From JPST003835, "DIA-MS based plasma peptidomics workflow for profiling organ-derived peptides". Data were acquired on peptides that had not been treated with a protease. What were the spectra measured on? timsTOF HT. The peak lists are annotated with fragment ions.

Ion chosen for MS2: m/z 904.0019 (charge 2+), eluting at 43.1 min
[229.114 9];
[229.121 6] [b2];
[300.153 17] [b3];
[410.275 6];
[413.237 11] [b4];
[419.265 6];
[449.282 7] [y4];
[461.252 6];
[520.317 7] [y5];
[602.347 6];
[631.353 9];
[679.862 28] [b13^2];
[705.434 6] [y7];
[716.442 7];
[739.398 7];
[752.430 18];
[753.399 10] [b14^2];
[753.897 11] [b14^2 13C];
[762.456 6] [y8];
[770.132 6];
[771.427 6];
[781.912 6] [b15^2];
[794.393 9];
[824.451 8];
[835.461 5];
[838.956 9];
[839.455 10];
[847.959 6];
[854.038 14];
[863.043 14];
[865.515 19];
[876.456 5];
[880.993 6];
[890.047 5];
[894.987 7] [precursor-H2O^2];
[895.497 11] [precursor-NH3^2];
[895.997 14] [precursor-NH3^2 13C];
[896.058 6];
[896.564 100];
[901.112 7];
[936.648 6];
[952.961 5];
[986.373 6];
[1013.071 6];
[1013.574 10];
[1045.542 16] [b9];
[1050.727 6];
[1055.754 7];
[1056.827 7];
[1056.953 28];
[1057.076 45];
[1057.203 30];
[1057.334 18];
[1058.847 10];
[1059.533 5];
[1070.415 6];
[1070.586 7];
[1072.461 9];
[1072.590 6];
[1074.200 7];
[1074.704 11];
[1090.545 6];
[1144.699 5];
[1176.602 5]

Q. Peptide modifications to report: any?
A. Yes, this peptide carries acetylation on the N-terminus.

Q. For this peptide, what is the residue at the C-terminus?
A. L/I, that is, leucine or isoleucine.

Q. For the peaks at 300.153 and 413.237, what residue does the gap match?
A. The peaks are 113.084 apart, matching leucine or isoleucine (L/I) with residue mass 113.084.

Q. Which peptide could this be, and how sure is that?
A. (+42.01)-SVALSNRFQGGKAFGLL 99%

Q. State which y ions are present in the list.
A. y4, y5, y7 and y8.